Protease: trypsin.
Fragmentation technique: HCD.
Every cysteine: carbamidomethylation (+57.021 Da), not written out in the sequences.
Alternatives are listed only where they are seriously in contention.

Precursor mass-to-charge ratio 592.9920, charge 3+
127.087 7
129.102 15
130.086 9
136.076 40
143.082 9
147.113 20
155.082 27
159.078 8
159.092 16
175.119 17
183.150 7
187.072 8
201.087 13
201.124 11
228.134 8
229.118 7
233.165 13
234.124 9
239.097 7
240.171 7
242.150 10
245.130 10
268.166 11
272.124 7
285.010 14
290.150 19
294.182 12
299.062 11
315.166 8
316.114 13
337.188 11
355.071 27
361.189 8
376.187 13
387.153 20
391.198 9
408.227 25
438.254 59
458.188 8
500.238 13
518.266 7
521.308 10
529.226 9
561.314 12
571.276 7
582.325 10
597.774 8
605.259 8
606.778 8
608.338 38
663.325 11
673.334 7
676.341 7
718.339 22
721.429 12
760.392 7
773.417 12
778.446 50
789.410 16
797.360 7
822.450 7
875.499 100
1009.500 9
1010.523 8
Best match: AAFIDAEALPGISLNFK
Assignment confidence: near certain
PTMs: none | Chemical formula: C83H129N19O24 | Calculated mass: 1775.9458 Da | Share of listed intensity explained: 61% | Stretches of unproven order: I4-D5, A6-E7, A8-L9
Fragment assignments: int. PG-CO (127.087) | y1-H2O (129.102) | y1-NH3 (130.086) | b2 (143.082) | y1 (147.113) | int. PG (155.082) | int. DA-CO (159.078) | int. DA (187.072) | int. AE (201.087) | int. IS (201.124) | int. LN (228.134) | int. ID (229.118) | int. LPG (268.166) | int. AEA (272.124) | b3 (290.150) | y2 (294.182) | int. SLN (315.166) | int. DAE (316.114) | int. FID (376.187) | int. DAEA (387.153) | y3-NH3 (391.198) | y3 (408.227) | y8++ (438.254) | b5 (518.266) | y4 (521.308) | int. PGISLN (582.325) | y5 (608.338) | b7 (718.339) | y6 (721.429) | y7 (778.446) | y8 (875.499)